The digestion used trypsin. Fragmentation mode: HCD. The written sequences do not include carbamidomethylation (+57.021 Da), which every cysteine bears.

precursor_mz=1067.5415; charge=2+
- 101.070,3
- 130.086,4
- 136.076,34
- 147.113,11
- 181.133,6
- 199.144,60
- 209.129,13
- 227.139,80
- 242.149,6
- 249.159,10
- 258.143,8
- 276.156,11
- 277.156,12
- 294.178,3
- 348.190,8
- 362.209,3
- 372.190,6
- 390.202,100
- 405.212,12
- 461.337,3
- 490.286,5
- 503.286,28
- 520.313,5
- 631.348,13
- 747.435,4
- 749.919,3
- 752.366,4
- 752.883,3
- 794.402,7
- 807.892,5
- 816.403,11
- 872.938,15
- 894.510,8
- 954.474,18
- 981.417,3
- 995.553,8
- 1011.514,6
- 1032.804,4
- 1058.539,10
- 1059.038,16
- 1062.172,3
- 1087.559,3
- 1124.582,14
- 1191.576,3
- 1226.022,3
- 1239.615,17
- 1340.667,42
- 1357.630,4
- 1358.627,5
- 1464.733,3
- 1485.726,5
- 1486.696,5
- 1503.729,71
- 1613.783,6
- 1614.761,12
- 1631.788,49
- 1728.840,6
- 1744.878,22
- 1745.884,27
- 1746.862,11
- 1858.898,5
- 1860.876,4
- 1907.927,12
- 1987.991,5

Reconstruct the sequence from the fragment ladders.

Given a precursor m/z of 1067.5415 and a charge of 2+, the neutral mass equals 2133.068 Da.

The y ions, taken from the C-terminus, build up from water plus a proton (19.018):
y1 147.113: +128.095 = K
y2 276.156: +129.043 = E
y4 490.286: +214.130 = possibly L/I + T
y6 747.435: +257.149 = possibly E + K, or R + T
y7 894.510: +147.075 = F
y8 995.553: +101.043 = T
y9 1124.582: +129.029 = E
y10 1239.615: +115.033 = D
y11 1340.667: +101.052 = T
y12 1503.729: +163.062 = Y
y13 1631.788: +128.059 = Q
y14 1744.878: +113.090 = L/I
y15 1907.927: +163.049 = Y
Between the last y ion and the whole peptide (MH+): 226.15 = a gap consistent with L/I + L/I

b series (read from the N-terminus; start 1.007, a proton):
b ion 227.139: +226.132 = an open gap
b ion 390.202: +163.063 = Y
b ion 503.286: +113.084 = L/I
b ion 631.348: +128.062 = Q
b ion 794.402: +163.054 = Y
b ion 1858.898: +1064.496 = an open gap
The whole peptide (MH+ - H2O) lies 257.17 above the last b ion, matching possibly R + T

Together the steps give [gap 226.132]YLQYTDETF[gap 257.149][gap 214.130]EK, with each open stretch written as its mass. L is written for L/I.

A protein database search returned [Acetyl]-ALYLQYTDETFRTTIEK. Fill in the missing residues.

226.132 Da is [Acetyl]-AL, whose residues add up to 226.132.
257.149 Da is RT, whose residues add up to 257.149.
214.130 Da is TI, whose residues add up to 214.132.
The whole peptide comes to 2133.063 Da, against 2133.068 measured.

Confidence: 0.99
Marked peaks:
147.11 → y1
276.16 → y2
490.29 → y4
747.44 → y6
894.51 → y7
995.55 → y8
1124.58 → y9
1239.62 → y10
1340.67 → y11
1503.73 → y12
752.37 → y12 2+
1631.79 → y13
816.40 → y13 2+
1744.88 → y14
872.94 → y14 2+
1907.93 → y15
954.47 → y15 2+
227.14 → b2
390.20 → b3
503.29 → b4
631.35 → b5
794.40 → b6
1858.90 → b15
1987.99 → b16
130.09 → y1-NH3
258.14 → y2-H2O
1485.73 → y12-H2O
1486.70 → y12-NH3
1613.78 → y13-H2O
1614.76 → y13-NH3
807.89 → y13-NH3 2+
209.13 → b2-H2O
372.19 → b3-H2O
199.14 → a2
362.21 → a3
1058.54 → precursor-H2O 2+
1059.04 → precursor-NH3 2+
242.15 → internal-LQ
249.16 → internal-LY-CO
277.16 → internal-LY
405.21 → internal-YLQ
101.07 → imm. Q
136.08 → imm. Y
1745.88 → y14 isotope